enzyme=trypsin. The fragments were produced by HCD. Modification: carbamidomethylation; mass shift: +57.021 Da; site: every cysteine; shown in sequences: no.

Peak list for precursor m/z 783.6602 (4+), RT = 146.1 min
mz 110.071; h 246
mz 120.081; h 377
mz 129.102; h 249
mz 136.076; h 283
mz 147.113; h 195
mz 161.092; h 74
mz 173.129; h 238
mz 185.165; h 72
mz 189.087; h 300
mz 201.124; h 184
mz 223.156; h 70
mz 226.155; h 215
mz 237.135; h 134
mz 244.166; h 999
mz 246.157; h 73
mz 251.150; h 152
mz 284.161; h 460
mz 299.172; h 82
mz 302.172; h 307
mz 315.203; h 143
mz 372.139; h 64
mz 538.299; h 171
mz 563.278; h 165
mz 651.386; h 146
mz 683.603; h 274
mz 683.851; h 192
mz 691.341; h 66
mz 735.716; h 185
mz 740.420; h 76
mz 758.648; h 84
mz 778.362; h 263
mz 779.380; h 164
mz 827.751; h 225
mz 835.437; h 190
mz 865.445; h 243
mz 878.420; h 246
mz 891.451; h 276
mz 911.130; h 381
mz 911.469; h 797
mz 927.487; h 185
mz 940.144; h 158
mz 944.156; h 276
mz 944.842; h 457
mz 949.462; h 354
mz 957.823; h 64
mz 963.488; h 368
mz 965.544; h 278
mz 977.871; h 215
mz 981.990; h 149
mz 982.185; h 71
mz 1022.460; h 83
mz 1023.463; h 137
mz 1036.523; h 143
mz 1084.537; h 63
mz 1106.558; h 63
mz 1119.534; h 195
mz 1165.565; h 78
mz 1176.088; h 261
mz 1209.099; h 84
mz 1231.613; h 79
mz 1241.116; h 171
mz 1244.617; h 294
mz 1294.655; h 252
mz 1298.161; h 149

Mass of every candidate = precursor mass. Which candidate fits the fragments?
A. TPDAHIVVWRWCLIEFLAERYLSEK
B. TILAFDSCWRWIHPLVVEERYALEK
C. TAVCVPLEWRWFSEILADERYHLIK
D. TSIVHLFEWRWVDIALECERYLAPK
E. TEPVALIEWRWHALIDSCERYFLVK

Answer: D, TSIVHLFEWRWVDIALECERYLAPK. Looking at matched b and y ions, we get 1 for A, 2 for B, 2 for C, 18 for D and 1 for E.

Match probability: 0.99
Peaks accounted for:
- 110.071: Imm-H
- 120.081: Imm-F
- 129.102: y1-18
- 136.076: Imm-Y
- 147.113: y1
- 161.092: a2
- 173.129: int. SI-28
- 189.087: b2
- 201.124: int. SI
- 223.156: int. HL-28
- 226.155: y2-18
- 237.135: int. VH
- 244.166: y2
- 251.150: int. HL
- 284.161: b3-18
- 302.172: b3
- 315.203: y3
- 538.299: b5
- 651.386: b6
- 735.716: y17^3
- 827.751: y19^3
- 835.437: b13^2
- 865.445: y20^3
- 911.130: y21^3
- 911.469: y21^3 iso1
- 927.487: b8
- 944.156: y22^3
- 963.488: b23^3
- 1036.523: y8
- 1165.565: y9
- 1241.116: y19^2